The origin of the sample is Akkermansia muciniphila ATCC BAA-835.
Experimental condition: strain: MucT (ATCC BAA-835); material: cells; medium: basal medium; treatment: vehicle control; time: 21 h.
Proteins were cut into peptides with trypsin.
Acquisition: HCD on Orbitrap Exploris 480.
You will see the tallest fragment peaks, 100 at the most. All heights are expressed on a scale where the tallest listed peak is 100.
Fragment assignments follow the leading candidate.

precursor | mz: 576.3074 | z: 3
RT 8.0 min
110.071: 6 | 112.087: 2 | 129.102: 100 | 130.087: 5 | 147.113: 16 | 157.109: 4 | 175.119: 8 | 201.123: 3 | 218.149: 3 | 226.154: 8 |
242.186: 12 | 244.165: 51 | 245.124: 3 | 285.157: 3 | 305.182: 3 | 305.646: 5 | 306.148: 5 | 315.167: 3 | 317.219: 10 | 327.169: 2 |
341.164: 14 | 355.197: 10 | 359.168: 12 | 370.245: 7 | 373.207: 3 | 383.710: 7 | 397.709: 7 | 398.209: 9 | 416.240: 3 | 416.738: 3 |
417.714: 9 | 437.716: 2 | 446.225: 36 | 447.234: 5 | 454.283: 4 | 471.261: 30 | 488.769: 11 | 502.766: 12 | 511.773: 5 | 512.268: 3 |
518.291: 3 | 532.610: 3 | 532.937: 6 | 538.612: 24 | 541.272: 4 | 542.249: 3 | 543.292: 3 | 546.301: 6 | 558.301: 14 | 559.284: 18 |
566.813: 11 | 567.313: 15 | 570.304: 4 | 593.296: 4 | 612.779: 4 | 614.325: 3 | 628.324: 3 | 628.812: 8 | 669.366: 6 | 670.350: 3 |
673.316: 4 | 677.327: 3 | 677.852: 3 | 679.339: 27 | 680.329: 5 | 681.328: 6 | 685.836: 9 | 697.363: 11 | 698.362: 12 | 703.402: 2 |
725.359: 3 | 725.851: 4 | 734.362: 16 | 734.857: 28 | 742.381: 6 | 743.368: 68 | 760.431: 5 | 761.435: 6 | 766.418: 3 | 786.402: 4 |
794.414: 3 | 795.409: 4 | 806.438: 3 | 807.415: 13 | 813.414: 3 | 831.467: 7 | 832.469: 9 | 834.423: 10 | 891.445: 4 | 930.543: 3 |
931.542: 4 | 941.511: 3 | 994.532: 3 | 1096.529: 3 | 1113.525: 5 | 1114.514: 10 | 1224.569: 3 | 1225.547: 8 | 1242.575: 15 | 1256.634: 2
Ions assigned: 147.113 = y1 +K, 244.165 = y2 +P, 373.207 = y3 +E, 941.511 = y8, 471.261 = y8 2+, 593.296 = y10 2+ +ED, 628.812 = y11 2+ +A, 679.339 = y12 2+ +T, 743.368 = y13 2+ +Q, 807.415 = y14 2+ +K, 538.612 = y14 3+, 242.186 = b2 +IK, 370.245 = b3 +Q, 786.402 = b7, 628.324 = b11 2+, 677.852 = b12 2+ +V, 742.381 = b13 2+ +E, 129.102 = y1-H2O, 130.087 = y1-NH3, 226.154 = y2-H2O, 355.197 = y3-H2O, 734.362 = y13-H2O 2+, 734.857 = y13-NH3 2+, 570.304 = parent-H2O 3+, 285.157 = int(NAV), 112.087 = imm. R-NH3
Proposed sequence: IKQTAEDQRNAVEPK [very high, 99%]
Modified residues: none | Error: -0.3 ppm | Share of listed intensity explained: 49% | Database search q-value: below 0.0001 | From protein: Uncharacterized protein (Amuc_0126, B2ULS6)
Likely interfering peptide: RPGSEAVHGIK/2 at m/z 575.82, with 317.219 = y3, 697.363 = b7, 834.423 = b8, 891.445 = b9, 994.532 = y10